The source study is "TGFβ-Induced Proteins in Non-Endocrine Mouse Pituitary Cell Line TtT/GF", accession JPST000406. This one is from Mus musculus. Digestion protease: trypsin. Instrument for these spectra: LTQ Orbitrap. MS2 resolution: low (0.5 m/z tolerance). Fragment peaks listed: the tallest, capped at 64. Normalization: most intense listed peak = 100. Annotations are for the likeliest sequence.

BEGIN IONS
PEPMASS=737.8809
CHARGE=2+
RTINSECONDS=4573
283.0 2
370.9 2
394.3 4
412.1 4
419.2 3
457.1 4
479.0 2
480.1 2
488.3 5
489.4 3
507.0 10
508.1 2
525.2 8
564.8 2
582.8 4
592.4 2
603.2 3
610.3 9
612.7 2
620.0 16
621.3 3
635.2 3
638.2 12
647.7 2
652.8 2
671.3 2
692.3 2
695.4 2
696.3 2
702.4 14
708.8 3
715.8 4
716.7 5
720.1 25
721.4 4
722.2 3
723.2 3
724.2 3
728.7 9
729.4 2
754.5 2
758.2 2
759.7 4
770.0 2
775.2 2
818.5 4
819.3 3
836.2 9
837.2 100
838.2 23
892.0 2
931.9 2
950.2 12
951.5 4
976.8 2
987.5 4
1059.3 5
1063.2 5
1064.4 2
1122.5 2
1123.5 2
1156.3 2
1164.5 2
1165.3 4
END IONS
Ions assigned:
m/z 283.0: a2
m/z 412.1: b3
m/z 488.3: y4
m/z 507.0: b4-H2O
m/z 508.1: b4-H2O 13C
m/z 525.2: b4
m/z 603.2: y5
m/z 610.3: a5
m/z 620.0: b5-H2O
m/z 638.2: b5
m/z 722.2: y6-H2O
m/z 723.2: y6-NH3
m/z 728.7: p-H2O++
m/z 837.2: y7
m/z 838.2: y7 13C
m/z 950.2: y8
m/z 987.5: b8
m/z 1164.5: y10
Match: FYTLIPHDFGMK(+6), probability 0.99
PTMs: a heavy SILAC label on K12 | Chemical formula: C65[13C]6H101N15O17S | Theoretical neutral mass: 1473.7422 Da | Mass error: +3.4 ppm | Bonds covered: 6 of 11 | Protein: Poly [ADP-ribose] polymerase 1 (Parp1, P11103) | Taxon: Mus musculus | Residues whose order the peaks leave open: F1-Y2, P6-H7, F9-K12